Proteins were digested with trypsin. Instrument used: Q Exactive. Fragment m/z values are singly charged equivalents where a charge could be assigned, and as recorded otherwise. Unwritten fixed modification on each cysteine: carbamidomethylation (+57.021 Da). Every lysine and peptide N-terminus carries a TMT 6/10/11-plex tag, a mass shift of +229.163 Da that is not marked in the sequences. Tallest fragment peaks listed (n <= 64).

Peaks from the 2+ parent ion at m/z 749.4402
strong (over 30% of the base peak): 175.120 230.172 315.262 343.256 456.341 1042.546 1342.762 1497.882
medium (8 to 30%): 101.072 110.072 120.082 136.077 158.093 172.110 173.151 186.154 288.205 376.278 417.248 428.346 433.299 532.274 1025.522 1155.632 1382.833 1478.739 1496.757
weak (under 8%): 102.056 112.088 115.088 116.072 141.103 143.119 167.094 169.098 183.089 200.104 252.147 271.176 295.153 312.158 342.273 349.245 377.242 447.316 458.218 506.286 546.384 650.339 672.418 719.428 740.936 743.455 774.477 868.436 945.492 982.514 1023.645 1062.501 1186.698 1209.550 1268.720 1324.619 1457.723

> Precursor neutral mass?
From (m/z − 1.00728) × 2 we get 1496.866 Da.

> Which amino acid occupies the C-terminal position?
The residue is arginine (R).

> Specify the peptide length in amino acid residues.
Peptide length = 12 residues.

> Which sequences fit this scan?
LIPAGTGLAYHR, very strong

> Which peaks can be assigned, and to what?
{"230.172": "intact tag", "343.256": "b1", "1042.546": "y10", "1497.882": "prec", "175.120": "y1", "456.341": "b2", "315.262": "a1", "110.072": "immonium H", "1155.632": "y11", "428.346": "a2", "136.077": "immonium Y", "158.093": "y1-17", "1025.522": "y10-17", "169.098": "internal-PA", "112.088": "immonium R-17", "295.153": "y2-17", "1023.645": "b9", "141.103": "internal-PA-28", "458.218": "y3-17", "1186.698": "b10", "945.492": "y9", "740.936": "prec-17^2+"}